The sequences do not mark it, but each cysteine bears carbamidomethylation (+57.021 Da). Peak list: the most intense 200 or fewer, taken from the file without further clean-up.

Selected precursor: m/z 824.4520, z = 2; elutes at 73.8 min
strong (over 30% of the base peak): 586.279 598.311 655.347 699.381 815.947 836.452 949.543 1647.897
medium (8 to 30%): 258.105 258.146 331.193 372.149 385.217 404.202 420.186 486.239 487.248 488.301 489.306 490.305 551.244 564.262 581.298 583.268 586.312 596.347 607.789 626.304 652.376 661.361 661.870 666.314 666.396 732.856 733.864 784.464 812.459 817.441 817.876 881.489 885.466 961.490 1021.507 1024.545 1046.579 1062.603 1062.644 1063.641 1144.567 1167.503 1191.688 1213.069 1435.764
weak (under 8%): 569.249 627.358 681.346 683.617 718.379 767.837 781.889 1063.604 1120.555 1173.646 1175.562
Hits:
1. TINQEIINAYEVIK (likely)
Neutral mass: 1646.889 Da
Identified fragments: y7 836.452, b5 586.279, precursor 1647.897, y8 949.543, b6 699.381, precursor-NH3^2 815.947, y4 488.301, y10^2 596.347, int(NQE) 372.149, y9 1062.603, b7 812.459, y9 iso1 1063.604, b5-NH3 569.249, b6-H2O 681.346, y10-H2O 1173.646

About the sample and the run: Taxonomy: Flavobacterium johnsoniae. Recorded for this sample: medium: CYE medium. Protease used: trypsin. The mass spectrometer used for acquisition was timsTOF Pro.